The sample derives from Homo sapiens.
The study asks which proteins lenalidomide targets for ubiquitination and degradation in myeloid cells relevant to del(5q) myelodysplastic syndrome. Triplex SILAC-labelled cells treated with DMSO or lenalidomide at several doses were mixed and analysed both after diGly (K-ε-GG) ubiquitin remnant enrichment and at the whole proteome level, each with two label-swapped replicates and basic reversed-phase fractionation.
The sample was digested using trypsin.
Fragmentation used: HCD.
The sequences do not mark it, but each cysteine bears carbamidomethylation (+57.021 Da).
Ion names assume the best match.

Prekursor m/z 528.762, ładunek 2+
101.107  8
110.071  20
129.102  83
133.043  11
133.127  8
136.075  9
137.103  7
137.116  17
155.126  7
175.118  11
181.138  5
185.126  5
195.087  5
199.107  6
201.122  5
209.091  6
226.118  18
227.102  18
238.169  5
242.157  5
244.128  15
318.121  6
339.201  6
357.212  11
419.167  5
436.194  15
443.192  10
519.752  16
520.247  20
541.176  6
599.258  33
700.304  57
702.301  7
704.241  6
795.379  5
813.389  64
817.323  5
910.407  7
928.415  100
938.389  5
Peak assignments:
175.118 → y1
436.194 → y3
599.258 → y4
700.304 → y5
813.389 → y6
928.415 → y7
244.128 → b2
357.212 → b3
318.121 → y2-NH3
419.167 → y3-NH3
795.379 → y6-H2O
910.407 → y7-H2O
226.118 → b2-H2O
227.102 → b2-NH3
339.201 → b3-H2O
101.107 → a1
519.752 → precursor-H2O 2+
520.247 → precursor-NH3 2+
133.043 → immonium C(cam)
136.075 → immonium Y
Putative peptide: KDLTYTCR
Certainty: high
Also possible: n/a
Calculated mass: 1055.5070 Da
Intensity explained: 66%
Bond coverage: 6 of 7
Protein's organism: Homo sapiens
Stretches of unproven order: T6-C7